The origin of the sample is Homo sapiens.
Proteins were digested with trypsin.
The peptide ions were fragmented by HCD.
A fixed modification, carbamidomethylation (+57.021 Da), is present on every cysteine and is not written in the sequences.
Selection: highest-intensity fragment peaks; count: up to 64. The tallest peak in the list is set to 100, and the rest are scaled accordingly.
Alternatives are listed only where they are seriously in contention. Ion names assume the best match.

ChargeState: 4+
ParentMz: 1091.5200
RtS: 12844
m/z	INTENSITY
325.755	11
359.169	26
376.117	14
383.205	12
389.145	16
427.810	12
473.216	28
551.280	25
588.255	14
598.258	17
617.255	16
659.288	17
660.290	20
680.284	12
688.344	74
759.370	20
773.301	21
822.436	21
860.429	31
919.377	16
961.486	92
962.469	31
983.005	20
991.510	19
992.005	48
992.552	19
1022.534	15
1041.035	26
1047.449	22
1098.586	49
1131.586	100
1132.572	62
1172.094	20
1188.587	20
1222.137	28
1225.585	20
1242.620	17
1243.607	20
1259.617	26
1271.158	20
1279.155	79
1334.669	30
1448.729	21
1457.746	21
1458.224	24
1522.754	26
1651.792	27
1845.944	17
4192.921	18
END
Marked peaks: 551.280 is y4, 688.344 is y5 +H, 759.370 is y6 +A, 860.429 is y7 +T, 961.486 is y8 +T, 1131.586 is y10 +GL, 1259.617 is y11 +Q, 991.510 is y17²⁺, 1041.035 is y18²⁺ +V, 1279.155 is y22²⁺, 1242.620 is y11-NH3, 983.005 is y17-NH3²⁺, 1334.669 is y23-NH3²⁺, 1448.729 is y25-NH3²⁺, 598.258 is b6-NH3, 376.117 is int. MED, 473.216 is int. PFNN, 992.005 is y17²⁺+i
First choice: AAPFNNWMEGAMEDLQDTFIVHTIEEIQGLTTAHEQFK via the M+1 peak
Conf.: very likely, 85%
Lower-ranked matches: none of these [long shot, 15%]
Modifications: none
Chemical formula: C194H289N49O62S2
Share of listed intensity explained: 51%
Bond coverage: 10 of 37
Protein match: Alpha-actinin-1 (ACTN1, P12814)
Location: 518-555
Taxon: Homo sapiens